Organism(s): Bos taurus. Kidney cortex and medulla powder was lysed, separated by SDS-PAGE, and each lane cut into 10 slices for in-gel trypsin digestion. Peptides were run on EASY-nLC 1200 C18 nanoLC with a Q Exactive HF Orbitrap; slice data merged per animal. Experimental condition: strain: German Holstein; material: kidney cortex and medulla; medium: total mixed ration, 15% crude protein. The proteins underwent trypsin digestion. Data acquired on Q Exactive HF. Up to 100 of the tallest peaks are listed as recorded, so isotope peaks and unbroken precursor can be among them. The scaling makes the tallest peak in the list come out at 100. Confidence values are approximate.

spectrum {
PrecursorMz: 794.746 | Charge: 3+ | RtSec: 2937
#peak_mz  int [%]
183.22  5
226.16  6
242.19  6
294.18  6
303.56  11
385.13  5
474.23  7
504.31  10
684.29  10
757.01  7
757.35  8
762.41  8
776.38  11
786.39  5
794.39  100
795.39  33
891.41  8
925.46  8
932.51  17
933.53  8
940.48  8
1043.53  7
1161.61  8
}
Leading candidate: KLPGSGQQEPGAATQGLEEPLFK (90%)
Modified residues: none | Chemical formula: C105H168N28O35 | Share of listed intensity explained: 23% | Protein: Golgin B1 (GOLGB1, A0AAA9SMB5) | Location: 1257-1279 | Protein's organism: Bos taurus | Residues the ladder does not order: K1-L2, P3-E9, P10-A13, T14-Q15, G16-L17, P20-L21, F22-K23
Labelled peaks: 242.19 -> b2; 294.18 -> y2; 504.31 -> y4; 762.41 -> y6; 925.46 -> b9; 932.51 -> y8; 1043.53 -> y9-NH3; 1161.61 -> y10